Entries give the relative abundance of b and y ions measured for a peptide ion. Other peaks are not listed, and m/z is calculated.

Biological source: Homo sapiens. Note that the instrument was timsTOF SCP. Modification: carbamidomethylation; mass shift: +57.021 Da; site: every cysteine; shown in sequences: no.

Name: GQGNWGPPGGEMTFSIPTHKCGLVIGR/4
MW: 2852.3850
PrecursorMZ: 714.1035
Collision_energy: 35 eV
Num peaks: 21
345.224 32 y3
444.293 35 y4
520.295 79 y9^2
543.231 38 b5
600.253 6 b6
614.398 23 y6
619.345 100 y11^2
675.887 54 y12^2
697.305 49 b7
719.403 62 y13^2
774.429 59 y7
792.938 51 y14^2
843.461 47 y15^2
851.379 24 b9
902.524 6 y8
908.401 26 b10
1037.443 16 b11
1039.583 38 y9
1140.631 26 y10
1237.683 15 y11
1269.532 22 b13

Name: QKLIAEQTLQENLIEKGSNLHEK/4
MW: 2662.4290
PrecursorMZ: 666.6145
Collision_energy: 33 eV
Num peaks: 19
257.161 54 b2
406.237 94 b7^2
413.214 23 y3
456.749 67 y8^2
483.329 80 b4
513.303 71 b9^2
521.270 100 y9^2
683.409 53 b6
691.375 47 y12^2
727.373 39 y6
755.897 20 y13^2
784.395 76 y7
811.467 58 b7
819.926 61 y14^2
876.468 40 y15^2
876.481 60 b15^2
912.490 53 y8
912.515 48 b8
1041.532 13 y9

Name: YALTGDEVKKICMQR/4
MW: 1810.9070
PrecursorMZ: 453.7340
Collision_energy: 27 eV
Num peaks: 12
235.108 69 b2
303.178 76 y2
418.217 39 y6^2
434.218 47 y3
594.249 76 y4
682.345 100 y11^2
707.333 96 y5
732.869 45 y12^2
789.411 24 y13^2
819.405 19 b14^2
835.428 58 y6
963.523 11 y7

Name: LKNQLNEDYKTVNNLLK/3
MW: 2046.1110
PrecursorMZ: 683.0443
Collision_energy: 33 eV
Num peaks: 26
242.186 55 b2
260.197 63 y2
356.229 53 b3
373.281 23 y3
465.293 10 y8^2
484.288 27 b4
487.324 47 y4
546.824 62 y9^2
597.372 44 b5
601.367 57 y5
604.338 57 y10^2
668.859 21 y11^2
700.435 19 y6
711.415 36 b6
782.422 65 y13^2
801.483 17 y7
837.926 57 b14^2
846.452 54 y14^2
894.468 41 b15^2
903.473 100 y15^2
929.578 8 y8
955.484 21 b8
1092.641 35 y9
1118.548 45 b9
1207.668 38 y10
1336.711 18 y11

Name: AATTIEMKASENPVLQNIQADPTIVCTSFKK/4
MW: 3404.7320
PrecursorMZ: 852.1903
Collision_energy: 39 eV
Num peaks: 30
345.177 38 b4
422.276 66 y3
458.261 42 b5
509.308 37 y4
542.297 52 y9^2
587.304 29 b6
590.823 100 y10^2
610.356 34 y5
624.300 34 b12^2
672.827 45 b13^2
683.855 45 y12^2
718.344 46 b7
722.361 14 b14^2
770.387 43 y6
778.903 41 b15^2
804.427 37 y14^2
846.439 37 b8
861.448 48 y15^2
869.455 13 y7
917.476 42 b9
925.477 63 y16^2
982.020 37 y17^2
982.539 46 y8
1004.508 8 b10
1031.554 36 y18^2
1083.587 31 y9
1133.551 7 b11
1180.639 36 y10
1366.703 14 y12
1494.762 38 y13

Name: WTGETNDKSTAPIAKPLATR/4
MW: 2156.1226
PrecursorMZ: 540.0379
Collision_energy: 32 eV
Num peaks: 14
288.134 29 b2
347.204 25 y3
460.288 27 y4
483.808 33 y9^2
519.327 38 y10^2
557.341 100 y5
596.267 13 b11^2
613.367 31 y12^2
685.436 46 y6
701.336 12 b13^2
756.473 13 y7
791.949 47 y15^2
935.505 31 y18^2
1037.647 35 y10

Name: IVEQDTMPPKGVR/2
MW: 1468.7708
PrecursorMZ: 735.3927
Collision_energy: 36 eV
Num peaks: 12
213.160 61 b2
331.209 79 y3
342.202 53 b3
470.261 49 b4
556.357 52 y5
585.288 100 b5
653.409 89 y6
686.336 29 b6
784.450 83 y7
885.497 34 y8
1000.524 10 y9
1257.626 28 y11